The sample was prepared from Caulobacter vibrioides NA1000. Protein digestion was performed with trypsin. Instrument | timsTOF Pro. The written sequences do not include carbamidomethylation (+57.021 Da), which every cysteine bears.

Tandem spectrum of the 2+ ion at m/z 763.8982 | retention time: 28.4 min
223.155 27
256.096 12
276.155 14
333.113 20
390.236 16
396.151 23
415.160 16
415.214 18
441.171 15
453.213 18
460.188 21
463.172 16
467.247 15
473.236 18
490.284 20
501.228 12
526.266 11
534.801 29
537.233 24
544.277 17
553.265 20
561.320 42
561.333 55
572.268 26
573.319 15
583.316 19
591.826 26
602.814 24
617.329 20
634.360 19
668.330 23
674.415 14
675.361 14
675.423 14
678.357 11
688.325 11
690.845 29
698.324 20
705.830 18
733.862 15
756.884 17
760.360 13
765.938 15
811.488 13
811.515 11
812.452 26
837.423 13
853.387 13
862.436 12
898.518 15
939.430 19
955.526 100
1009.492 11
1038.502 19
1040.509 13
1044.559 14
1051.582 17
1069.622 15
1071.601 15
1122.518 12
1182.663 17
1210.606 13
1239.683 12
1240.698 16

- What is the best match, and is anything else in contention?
    ATDGNLGSHLATLEK (99%)

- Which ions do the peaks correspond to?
  955.526 y9; 561.320 y5; 690.845 b14^2; 534.801 y10^2; 591.826 y11^2; 572.268 b6; 490.284 y4; 698.324 b8-H2O; 583.316 y11-NH3^2; 1182.663 y11; 544.277 a6; 1051.582 y10-NH3; 441.171 b5-H2O; 674.415 y6; 276.155 y2; 853.387 b9; 1239.683 y12

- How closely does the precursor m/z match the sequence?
  By calculation the m/z is 763.8941, which means an error of +5.4 ppm.

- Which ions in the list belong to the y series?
  y2, y4, y5, y6, y9, y10, y11 and y12.

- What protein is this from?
  MarR/EmrR-family transcriptional regulator (CCNA_00114, A0A0H3C604), residues 39 to 53.

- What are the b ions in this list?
  b6, b9 and b14.